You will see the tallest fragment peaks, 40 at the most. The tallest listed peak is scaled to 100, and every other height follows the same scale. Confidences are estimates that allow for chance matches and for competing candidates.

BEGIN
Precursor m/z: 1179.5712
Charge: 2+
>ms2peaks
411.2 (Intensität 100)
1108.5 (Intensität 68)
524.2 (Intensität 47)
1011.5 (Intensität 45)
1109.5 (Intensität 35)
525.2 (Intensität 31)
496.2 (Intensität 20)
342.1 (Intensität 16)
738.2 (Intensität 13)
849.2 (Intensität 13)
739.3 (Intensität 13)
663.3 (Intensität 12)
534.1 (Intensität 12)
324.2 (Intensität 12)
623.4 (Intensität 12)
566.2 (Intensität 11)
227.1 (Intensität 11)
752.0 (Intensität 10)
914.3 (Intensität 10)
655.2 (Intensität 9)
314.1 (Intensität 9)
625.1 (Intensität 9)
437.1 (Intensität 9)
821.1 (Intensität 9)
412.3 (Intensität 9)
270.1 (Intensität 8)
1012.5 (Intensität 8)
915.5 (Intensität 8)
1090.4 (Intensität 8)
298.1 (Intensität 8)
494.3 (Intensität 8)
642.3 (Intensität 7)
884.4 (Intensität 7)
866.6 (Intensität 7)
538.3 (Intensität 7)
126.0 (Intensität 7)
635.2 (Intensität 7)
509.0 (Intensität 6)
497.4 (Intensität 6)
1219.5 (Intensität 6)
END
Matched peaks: no assignments
Match: unassigned

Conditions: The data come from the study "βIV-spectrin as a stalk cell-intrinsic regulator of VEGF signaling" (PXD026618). Sampled organism(s): Mus musculus. Sample conditions: material: endothelial cells; extract: phosphopeptide enrichment, TiO2. These spectra were measured on Orbitrap Fusion Lumos. Expect fragment mass errors of up to 0.5 m/z.